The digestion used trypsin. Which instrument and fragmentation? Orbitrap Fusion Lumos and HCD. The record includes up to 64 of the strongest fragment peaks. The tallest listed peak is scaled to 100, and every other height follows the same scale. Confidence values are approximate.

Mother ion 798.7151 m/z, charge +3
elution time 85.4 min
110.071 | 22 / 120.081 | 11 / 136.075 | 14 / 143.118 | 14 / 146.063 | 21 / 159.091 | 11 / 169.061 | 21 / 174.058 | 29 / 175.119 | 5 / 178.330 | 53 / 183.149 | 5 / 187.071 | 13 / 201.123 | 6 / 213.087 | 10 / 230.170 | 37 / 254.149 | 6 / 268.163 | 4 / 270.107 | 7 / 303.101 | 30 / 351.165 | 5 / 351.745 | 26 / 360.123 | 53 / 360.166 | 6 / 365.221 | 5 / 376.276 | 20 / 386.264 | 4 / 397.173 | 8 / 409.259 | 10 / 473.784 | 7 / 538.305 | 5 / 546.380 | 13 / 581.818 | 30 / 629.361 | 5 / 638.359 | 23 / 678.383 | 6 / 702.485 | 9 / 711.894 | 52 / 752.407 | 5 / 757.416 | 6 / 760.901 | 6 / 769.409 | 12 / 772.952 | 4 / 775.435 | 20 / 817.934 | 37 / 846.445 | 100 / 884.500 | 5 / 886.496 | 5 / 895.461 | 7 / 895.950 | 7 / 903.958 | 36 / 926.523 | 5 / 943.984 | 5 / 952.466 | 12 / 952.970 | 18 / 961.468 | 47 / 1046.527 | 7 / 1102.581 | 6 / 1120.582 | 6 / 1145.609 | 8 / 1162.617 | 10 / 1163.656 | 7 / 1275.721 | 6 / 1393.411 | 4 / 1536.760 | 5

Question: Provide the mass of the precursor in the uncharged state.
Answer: 2393.123 Da; that is (m/z − 1.00728) times 3.

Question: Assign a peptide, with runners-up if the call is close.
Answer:
1) [Acetyl]-MEGLDDGPDFLSEEDRGLK[TMT6plex]: secure

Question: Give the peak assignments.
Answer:
- y13²⁺, 846.445
- b3, 360.123
- y10²⁺, 711.894
- y15²⁺, 961.468
- whole tag, 230.170
- y12²⁺, 817.934
- y14²⁺, 903.958
- b2, 303.101
- y8²⁺, 581.818
- b1, 174.058
- y4²⁺, 351.745
- y9²⁺, 638.359
- a1, 146.063
- int. EG-H2O, 169.061
- y1, 376.276
- y15-H2O²⁺ iso1, 952.970
- y3, 546.380
- int. EG, 187.071
- y15-H2O²⁺, 952.466
- y11²⁺, 769.409
- F immonium, 120.081
- int. PD, 213.087
- y8, 1162.617
- y5²⁺, 409.259
- y4, 702.485
- y8-NH3, 1145.609
- y6²⁺, 473.784
- int. DGP, 270.107
- y17²⁺, 1046.527
- y11-NH3²⁺, 760.901
- int. LS, 201.123
- y9, 1275.721
- y7²⁺, 538.305
- y9-H2O²⁺, 629.361

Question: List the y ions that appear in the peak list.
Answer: y1, y3, y4, y5, y6, y7, y8, y9, y10, y11, y12, y13, y14, y15 and y17.